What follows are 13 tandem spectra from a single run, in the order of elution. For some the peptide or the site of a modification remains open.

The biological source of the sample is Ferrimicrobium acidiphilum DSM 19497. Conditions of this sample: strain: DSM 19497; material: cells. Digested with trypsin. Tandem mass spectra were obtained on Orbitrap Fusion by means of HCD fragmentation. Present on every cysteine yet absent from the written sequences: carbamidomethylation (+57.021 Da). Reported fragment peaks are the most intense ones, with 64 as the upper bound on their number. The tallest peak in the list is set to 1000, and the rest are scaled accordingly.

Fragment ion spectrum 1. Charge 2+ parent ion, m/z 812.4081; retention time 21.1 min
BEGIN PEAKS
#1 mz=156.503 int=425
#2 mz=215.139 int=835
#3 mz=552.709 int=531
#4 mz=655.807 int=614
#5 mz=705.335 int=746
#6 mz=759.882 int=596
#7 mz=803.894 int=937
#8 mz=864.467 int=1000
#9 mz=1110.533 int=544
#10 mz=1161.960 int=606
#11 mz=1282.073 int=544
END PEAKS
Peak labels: {"y10": 1110.53, "y12++ +AE": 655.81, "y13++ +V": 705.34, "b2 +TI": 215.14, "b8": 864.47, "b14++": 759.88, "p-NH3++": 803.89}
First choice: TIVAEGHRPSQINDS 0.90
Molecular formula: C67H110N22O25; Observed mass: 1622.802 Da

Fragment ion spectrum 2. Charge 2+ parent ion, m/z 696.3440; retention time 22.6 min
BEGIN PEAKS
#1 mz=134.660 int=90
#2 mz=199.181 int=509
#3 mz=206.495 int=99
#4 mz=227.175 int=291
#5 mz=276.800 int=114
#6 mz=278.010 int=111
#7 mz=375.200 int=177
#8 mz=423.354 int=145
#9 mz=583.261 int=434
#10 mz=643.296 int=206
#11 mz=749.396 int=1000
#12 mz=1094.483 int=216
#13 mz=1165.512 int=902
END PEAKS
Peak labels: {"y6": 749.40, "y6++": 375.20, "y9 +DDD": 1094.48, "y10 +A": 1165.51, "y10++": 583.26, "b2 +LI": 227.18, "b6": 643.30, "a2": 199.18}
First choice: LIADDDPGYKER 0.85
Molecular formula: C60H94N16O22; Observed mass: 1390.673 Da

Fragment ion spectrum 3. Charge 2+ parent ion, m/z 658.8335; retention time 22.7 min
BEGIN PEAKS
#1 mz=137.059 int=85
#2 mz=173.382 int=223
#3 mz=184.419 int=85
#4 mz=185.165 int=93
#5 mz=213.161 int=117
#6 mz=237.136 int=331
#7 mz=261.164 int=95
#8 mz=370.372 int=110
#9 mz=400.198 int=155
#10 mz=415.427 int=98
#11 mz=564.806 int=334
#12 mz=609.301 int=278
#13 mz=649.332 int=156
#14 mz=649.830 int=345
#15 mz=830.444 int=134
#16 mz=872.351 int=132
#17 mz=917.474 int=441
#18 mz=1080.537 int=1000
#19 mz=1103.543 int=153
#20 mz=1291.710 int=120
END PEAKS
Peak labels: {"y8": 917.47, "y9 +Y": 1080.54, "y10++ +H": 609.30, "b2 +VH": 237.14, "b3 +Y": 400.20, "p-H2O++": 649.83}
First choice: VHYTEQ(+0.98)AAQLR 0.40; alternatively VHYTEQAAQ(+0.98)LR 0.35
Observed mass: 1315.652 Da

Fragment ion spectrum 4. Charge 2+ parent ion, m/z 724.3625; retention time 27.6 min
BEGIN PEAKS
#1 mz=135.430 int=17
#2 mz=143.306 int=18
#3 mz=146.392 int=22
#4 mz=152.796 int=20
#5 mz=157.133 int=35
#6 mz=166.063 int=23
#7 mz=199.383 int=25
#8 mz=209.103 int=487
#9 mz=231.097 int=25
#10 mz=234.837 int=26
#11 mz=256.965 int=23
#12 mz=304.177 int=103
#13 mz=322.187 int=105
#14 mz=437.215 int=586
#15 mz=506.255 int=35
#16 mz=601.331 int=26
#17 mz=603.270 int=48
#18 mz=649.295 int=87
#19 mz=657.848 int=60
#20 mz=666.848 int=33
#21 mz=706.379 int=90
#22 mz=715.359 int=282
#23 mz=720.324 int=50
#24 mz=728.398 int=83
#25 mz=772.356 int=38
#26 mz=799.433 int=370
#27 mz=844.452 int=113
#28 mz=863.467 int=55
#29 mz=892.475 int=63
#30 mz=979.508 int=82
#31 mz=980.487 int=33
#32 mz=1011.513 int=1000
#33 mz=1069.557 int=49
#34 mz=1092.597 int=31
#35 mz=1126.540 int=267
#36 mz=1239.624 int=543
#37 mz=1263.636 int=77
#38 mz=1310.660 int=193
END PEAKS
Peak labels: {"y6": 728.40, "y7 +A": 799.43, "y9 +PD": 1011.51, "y9++": 506.26, "y10 +D": 1126.54, "y11 +L": 1239.62, "y12 +A": 1310.66, "b2 +HA": 209.10, "b3 +L": 322.19, "b4 +D": 437.22, "b6 +PD": 649.30, "b12++": 657.85, "b3-H2O": 304.18, "p-H2O++": 715.36}
First choice: HALDPDAPIIRDD 0.99
Molecular formula: C62H98N18O22; Observed mass: 1446.710 Da

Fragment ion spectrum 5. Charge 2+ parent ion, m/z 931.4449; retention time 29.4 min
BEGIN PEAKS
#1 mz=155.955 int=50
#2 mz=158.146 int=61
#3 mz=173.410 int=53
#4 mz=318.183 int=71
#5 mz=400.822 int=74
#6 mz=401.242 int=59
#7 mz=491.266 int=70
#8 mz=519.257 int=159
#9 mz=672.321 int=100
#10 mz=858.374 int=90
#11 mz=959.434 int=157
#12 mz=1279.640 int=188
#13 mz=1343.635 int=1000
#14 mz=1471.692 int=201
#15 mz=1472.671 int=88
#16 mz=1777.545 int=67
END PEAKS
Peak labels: {"y5": 491.27, "y9": 959.43, "y13": 1343.64, "y13++": 672.32, "y15 +GA": 1471.69, "b5": 519.26, "y13-CH4SO": 1279.64}
First choice: VYQGAPTSVTGYM(+15.99)AAMAK 0.80; alternatively VYQGAPTSVTGYMAAM(+15.99)AK 0.05
Observed mass: 1860.875 Da

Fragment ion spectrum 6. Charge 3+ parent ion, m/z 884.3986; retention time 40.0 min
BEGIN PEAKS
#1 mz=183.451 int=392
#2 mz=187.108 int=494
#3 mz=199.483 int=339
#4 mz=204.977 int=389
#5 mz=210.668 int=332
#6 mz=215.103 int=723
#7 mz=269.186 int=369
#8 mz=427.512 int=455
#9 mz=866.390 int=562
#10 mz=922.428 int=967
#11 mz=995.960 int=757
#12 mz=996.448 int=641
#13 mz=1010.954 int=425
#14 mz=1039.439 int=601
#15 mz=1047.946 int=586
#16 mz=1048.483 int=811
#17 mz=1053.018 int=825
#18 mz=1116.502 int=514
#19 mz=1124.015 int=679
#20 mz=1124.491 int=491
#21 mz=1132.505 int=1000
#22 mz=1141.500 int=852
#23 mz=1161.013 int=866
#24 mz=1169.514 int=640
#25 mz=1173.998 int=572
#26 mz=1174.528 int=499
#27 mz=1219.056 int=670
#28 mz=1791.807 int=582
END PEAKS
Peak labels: {"y18++": 1047.95, "y20++ +GW": 1169.51, "y21++ +V": 1219.06, "b2 +VD": 215.10, "b11": 1141.50, "b16++": 922.43, "b17++ +F": 995.96, "y18-NH3++": 1039.44, "y19-NH3++": 1132.51, "y20-NH3++": 1161.01, "a2": 187.11}
First choice: VDVGWSEAPEAHHWELFLQDNDG 0.90
Molecular formula: C119H163N31O39; Observed mass: 2650.174 Da

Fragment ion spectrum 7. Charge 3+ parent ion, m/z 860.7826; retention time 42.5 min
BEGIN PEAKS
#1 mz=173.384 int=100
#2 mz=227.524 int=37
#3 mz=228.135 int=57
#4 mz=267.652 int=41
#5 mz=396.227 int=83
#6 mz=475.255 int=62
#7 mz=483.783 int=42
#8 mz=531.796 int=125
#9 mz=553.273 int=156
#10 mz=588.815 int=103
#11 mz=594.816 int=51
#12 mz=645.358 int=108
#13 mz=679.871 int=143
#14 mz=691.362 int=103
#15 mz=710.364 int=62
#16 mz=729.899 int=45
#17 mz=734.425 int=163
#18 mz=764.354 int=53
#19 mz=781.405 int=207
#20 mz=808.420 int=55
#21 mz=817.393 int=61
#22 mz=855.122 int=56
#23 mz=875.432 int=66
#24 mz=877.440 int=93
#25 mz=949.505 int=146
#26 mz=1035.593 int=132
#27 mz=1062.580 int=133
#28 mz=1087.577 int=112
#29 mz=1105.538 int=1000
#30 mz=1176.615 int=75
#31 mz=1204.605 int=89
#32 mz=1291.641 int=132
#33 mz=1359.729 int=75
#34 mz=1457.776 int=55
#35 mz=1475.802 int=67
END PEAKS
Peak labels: {"y7": 691.36, "y8 +W": 877.44, "y10 +PM": 1105.54, "y10++": 553.27, "y11 +V": 1204.61, "y12 +S": 1291.64, "b7": 710.36, "b8 +A": 781.41, "b10 +PA": 949.51, "b10++": 475.26, "b11 +L": 1062.58, "b11++": 531.80, "b12 +N": 1176.62, "b12++": 588.82, "b13++ +L": 645.36, "b15 +SV": 1475.80, "b14-NH3": 1359.73, "b14-H2O++": 679.87, "b15-H2O": 1457.78, "b15-NH3++": 729.90, "p-NH3+++": 855.12, "int. LN": 228.14, "int. PALN": 396.23}
First choice: GIAHTMVAPALNLSVPMWGLSGTEK 0.90
Molecular formula: C115H186N30O33S2; Observed mass: 2579.326 Da

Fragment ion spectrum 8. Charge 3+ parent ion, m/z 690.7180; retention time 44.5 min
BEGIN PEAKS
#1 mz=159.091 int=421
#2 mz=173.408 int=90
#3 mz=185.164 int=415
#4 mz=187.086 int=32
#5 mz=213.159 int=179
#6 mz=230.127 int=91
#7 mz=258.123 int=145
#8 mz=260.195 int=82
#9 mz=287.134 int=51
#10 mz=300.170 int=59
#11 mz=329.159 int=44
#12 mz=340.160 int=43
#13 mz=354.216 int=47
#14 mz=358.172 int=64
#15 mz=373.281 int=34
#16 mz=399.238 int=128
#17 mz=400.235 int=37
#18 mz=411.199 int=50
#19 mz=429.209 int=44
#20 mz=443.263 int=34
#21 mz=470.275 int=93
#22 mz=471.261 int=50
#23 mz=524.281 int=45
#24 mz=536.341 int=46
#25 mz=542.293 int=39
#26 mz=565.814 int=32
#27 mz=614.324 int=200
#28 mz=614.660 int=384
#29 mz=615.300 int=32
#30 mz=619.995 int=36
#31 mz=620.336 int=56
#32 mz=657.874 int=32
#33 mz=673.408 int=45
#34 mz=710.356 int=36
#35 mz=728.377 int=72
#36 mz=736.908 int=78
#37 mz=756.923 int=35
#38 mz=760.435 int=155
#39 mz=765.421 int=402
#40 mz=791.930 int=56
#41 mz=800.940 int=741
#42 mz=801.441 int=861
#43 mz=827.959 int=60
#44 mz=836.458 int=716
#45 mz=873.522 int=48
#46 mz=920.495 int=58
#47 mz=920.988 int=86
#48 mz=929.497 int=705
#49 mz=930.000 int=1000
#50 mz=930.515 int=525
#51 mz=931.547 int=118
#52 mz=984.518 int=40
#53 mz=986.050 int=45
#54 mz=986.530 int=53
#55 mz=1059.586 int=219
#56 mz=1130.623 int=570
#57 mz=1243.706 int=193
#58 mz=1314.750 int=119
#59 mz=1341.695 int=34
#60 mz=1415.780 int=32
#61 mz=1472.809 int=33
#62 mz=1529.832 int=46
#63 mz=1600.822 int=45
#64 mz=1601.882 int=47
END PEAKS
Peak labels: {"y2 +LK": 260.20, "y3 +I": 373.28, "y4 +Y": 536.34, "y5 +H": 673.41, "y6 +S": 760.44, "y7 +I": 873.52, "y9 +EG": 1059.59, "y10 +A": 1130.62, "y10++": 565.81, "y11 +I": 1243.71, "y12 +A": 1314.75, "y12++": 657.87, "y13 +T": 1415.78, "y14 +G": 1472.81, "y14++": 736.91, "y15 +G": 1529.83, "y15++": 765.42, "y16++ +A": 800.94, "y17++ +A": 836.46, "y18++ +W": 929.50, "y19++ +L": 986.05, "b2 +VL": 213.16, "b3 +W": 399.24, "b4 +A": 470.28, "y16-H2O++": 791.93, "y18-H2O++": 920.50, "y18-NH3++": 920.99, "a2": 185.16, "int. WA-CO": 230.13, "int. WA": 258.12, "int. AGGT": 287.13, "int. LW": 300.17, "int. WAA": 329.16, "imm W": 159.09, "y16++ isotope": 801.44, "y18++ isotope": 930.00}
First choice: VLWAAGGTAIAEGISHYILK 0.99
Molecular formula: C97H152N24O26; Observed mass: 2069.132 Da

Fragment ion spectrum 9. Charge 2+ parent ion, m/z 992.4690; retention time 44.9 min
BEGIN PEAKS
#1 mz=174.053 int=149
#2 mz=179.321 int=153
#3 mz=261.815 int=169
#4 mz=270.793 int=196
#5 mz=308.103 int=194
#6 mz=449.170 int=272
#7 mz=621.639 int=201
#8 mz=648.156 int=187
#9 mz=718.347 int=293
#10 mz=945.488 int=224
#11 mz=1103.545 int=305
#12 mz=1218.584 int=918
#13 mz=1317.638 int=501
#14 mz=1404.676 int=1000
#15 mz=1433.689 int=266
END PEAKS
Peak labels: {"y5": 718.35, "y7 +NL": 945.49, "y9 +AS": 1103.55, "y10 +D": 1218.58, "y11 +V": 1317.64, "y12 +S": 1404.68, "b4-H2O": 449.17}
First choice: DYSTLSVDASNLWEN(+0.98)IR 0.70; alternatively DYSTLSVDASN(+0.98)LWENIR 0.10
Observed mass: 1982.923 Da

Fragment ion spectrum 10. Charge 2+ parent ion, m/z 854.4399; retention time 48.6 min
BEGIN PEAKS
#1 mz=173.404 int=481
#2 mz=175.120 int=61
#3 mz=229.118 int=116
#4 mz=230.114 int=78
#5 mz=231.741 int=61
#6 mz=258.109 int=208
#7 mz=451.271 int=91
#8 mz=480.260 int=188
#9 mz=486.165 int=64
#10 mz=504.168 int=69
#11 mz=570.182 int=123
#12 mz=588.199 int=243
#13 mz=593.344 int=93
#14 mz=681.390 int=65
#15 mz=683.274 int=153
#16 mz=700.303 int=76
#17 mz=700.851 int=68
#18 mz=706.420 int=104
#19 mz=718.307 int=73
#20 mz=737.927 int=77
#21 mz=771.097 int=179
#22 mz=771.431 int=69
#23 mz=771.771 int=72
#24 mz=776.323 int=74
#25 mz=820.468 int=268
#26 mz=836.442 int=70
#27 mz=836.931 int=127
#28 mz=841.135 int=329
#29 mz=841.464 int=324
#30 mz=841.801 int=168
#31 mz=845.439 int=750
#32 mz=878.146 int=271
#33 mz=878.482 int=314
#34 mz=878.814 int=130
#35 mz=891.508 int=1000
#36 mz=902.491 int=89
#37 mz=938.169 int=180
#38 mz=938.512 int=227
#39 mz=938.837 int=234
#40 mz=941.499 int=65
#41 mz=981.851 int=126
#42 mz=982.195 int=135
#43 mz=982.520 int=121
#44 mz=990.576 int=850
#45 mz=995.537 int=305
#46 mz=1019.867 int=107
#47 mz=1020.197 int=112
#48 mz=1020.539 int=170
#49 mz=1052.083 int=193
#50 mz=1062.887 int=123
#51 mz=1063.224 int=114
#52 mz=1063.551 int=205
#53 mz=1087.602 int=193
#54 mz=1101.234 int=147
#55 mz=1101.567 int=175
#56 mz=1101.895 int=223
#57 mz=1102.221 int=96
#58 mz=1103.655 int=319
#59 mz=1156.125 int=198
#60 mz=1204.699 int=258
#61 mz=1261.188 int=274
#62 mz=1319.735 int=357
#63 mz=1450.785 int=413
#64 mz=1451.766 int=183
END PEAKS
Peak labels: {"y1 +R": 175.12, "y4 +AAY": 480.26, "y5 +L": 593.34, "y6 +L": 706.42, "y7 +N": 820.47, "y8 +A": 891.51, "y9 +V": 990.58, "y10 +L": 1103.66, "y11 +T": 1204.70, "y12 +D": 1319.74, "y13 +M": 1450.79, "b2 +QQ(+0.98)": 258.11, "b4 +MD": 504.17, "b6 +TL": 718.31, "b4-H2O": 486.17, "b5-NH3": 588.20, "b6-H2O": 700.30, "a2": 230.11, "p-H2O++": 845.44}
First choice: QQ(+0.98)MDTLVANLLAAYR 0.55; alternatively Q(+0.98)QMDTLVANLLAAYR 0.40
Observed mass: 1706.865 Da

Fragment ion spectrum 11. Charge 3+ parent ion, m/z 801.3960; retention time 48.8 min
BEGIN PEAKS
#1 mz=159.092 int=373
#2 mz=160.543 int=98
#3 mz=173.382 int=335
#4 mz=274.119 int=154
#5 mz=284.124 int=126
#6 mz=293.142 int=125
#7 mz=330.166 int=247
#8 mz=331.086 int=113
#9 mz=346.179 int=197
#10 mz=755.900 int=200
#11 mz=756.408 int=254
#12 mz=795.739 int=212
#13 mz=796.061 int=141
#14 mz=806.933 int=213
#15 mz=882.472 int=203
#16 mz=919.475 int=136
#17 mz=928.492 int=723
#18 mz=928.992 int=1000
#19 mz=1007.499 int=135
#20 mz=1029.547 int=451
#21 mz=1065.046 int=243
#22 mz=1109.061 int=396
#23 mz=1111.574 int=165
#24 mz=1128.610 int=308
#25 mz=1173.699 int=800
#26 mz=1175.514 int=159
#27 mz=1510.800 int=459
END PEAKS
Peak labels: {"y7": 882.47, "y8 +F": 1029.55, "y9 +V": 1128.61, "y13": 1510.80, "y13++": 755.90, "y16++ +PFT": 928.49, "y19++ +N(+0.98)GT": 1065.05, "b2 +WS": 274.12, "b11": 1175.51, "y9-NH3": 1111.57, "y16-H2O++": 919.48, "int. PAD": 284.12, "int. TPF": 346.18, "imm W": 159.09, "y13++ isotope": 756.41, "y16++ isotope": 928.99}
First choice: WSN(+0.98)GTPFTPADVVFTFDMLKK 0.90
Molecular formula: C113H164N24O32S; Observed mass: 2401.166 Da

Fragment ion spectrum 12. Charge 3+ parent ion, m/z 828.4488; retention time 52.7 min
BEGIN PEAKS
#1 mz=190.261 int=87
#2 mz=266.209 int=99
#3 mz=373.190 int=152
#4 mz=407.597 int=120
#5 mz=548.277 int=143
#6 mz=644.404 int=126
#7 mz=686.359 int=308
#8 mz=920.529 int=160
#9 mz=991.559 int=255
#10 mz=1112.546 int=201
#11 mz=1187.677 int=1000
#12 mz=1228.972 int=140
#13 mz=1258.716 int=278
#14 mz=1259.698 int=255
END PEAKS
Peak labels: {"y6": 644.40, "y8 +FE": 920.53, "y9 +A": 991.56, "y11 +PV": 1187.68, "y12 +A": 1258.72, "b3 +CVI": 373.19, "b6 +LAE": 686.36, "b11": 1112.55}
First choice: CVILAEPQGSGIAPVAFELATLAR 0.90
Molecular formula: C111H183N29O33S; Observed mass: 2482.325 Da

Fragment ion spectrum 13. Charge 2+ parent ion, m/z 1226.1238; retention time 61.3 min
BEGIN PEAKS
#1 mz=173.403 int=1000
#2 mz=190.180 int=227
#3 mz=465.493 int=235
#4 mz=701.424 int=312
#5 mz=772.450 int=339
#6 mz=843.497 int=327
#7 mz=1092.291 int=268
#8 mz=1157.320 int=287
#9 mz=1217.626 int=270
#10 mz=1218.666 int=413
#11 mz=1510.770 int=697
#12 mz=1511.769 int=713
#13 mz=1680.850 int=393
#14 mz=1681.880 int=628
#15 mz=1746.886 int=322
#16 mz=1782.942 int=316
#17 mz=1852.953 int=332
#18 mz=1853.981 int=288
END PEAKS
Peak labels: {"y7": 701.42, "y8 +A": 772.45, "y9 +A": 843.50, "y12 +DLF": 1218.67, "y14 +YE": 1510.77, "y16 +GI": 1680.85, "y18 +AT": 1852.95, "p-NH3++": 1217.63, "y14 isotope": 1511.77}
First choice: GADGLNAATGIYEDLFAAGVIDAVK 0.90
Molecular formula: C109H171N27O37; Observed mass: 2450.233 Da